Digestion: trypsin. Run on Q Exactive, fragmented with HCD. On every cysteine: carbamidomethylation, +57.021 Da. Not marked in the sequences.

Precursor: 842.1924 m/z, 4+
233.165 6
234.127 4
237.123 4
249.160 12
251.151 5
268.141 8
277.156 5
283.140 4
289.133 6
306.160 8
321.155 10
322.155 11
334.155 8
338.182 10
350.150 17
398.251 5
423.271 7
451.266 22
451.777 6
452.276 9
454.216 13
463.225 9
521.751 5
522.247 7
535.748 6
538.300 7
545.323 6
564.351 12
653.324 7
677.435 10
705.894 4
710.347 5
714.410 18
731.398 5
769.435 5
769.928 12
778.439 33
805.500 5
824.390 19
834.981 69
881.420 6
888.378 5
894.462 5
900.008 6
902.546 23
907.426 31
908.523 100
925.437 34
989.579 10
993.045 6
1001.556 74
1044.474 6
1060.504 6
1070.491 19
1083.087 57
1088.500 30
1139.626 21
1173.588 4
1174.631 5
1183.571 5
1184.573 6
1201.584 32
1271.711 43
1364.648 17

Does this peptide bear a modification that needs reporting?
Yes, the peptide carries deamidation on N6.

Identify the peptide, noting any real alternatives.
{"SLLHSN(deam)GNTYLYWFLQRPGQSPQLLIYR": "good, 95%"}

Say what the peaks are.
y2+ +YR at 338.182; y4+ +LI at 564.351; y5+ +L at 677.435; y6+ +Q at 805.500; y7+ +P at 902.546; y7++ at 451.777; y8+ +S at 989.579; y11+ +PGQ at 1271.711; y12++ +R at 714.410; y13++ +Q at 778.439; y14++ +L at 834.981; y15++ +F at 908.523; y16++ +W at 1001.556; y17++ +Y at 1083.087; y18++ +L at 1139.626; b4+ at 451.266; b5+ +S at 538.300; b6+ +N(deam) at 653.324; b7+ +G at 710.347; b8+ +N at 824.390; b9+ +T at 925.437; b9++ at 463.225; b10+ +Y at 1088.500; b11+ +L at 1201.584; b12+ +Y at 1364.648; y2-NH3+ at 321.155; y12-NH3++ at 705.894; y13-H2O++ at 769.435; y13-NH3++ at 769.928; y15-NH3++ at 900.008; y16-NH3++ at 993.045; b9-H2O+ at 907.426; b9-H2O++ at 454.216; b10-H2O+ at 1070.491; b10-H2O++ at 535.748; b11-H2O+ at 1183.571; a4+ at 423.271; a10+ at 1060.504; a11+ at 1173.588; int(YL-CO) at 249.160; int(LH) at 251.151; int(YL) at 277.156; int(PGQ) at 283.140; int(WF-CO) at 306.160; int(YW-CO) at 322.155; int(WF) at 334.155; int(YW) at 350.150; int(LQR) at 398.251; int(FLQR) at 545.323; b11-H2O+ isotope at 1184.573

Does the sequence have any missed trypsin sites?
No missed cleavages.

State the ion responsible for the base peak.
m/z 908.523 = y15++; the last 15 residues (FLQRPGQSPQLLIYR), charge 2+.

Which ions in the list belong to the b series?
b4, b5, b6, b7, b8, b9, b10, b11 and b12.